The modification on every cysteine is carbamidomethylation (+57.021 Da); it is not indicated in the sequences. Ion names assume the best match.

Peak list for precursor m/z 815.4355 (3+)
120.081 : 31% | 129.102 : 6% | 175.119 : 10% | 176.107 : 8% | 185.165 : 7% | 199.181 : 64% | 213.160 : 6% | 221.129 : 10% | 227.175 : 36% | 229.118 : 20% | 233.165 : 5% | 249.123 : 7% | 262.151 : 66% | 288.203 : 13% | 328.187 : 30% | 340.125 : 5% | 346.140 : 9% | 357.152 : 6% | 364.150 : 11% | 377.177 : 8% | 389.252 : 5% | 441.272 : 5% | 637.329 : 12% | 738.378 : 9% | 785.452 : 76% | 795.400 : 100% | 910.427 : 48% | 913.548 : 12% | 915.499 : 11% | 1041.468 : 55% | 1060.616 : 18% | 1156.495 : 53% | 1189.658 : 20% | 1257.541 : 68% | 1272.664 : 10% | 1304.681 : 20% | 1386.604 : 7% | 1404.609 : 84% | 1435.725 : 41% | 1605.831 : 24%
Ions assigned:
175.119,y1 +R
389.252,y3 +IT
785.452,y7
913.548,y8 +K
1060.616,y9 +F
1189.658,y10 +E
1304.681,y11 +D
1435.725,y12 +M
1605.831,y14 +GI
229.118,b2 +ID
328.187,b3 +V
441.272,b4 +L
357.152,int(NNAG)
120.081,imm(F)
Peptide call: IDVLVNNAGIMDEFKPVAEITR (99%)
Modifications: none; Formula: C108H178N28O34S; Theoretical neutral mass: 2443.2781 Da; Precursor error: +2.7 ppm; Backbone bonds with an ion: 12 of 21; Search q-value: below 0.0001; Source protein: Oxidoreductase, short chain dehydrogenase/reductase family protein (FUT82_04375, A0A0B7GW07); Measured neutral mass: 2443.285 Da

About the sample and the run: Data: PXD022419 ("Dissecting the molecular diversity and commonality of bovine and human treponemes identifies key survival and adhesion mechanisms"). Recorded for this sample: organism: Treponema phagedenis; material: cell pellet. Digestion was done with trypsin. Mass spectrometer: Q Exactive.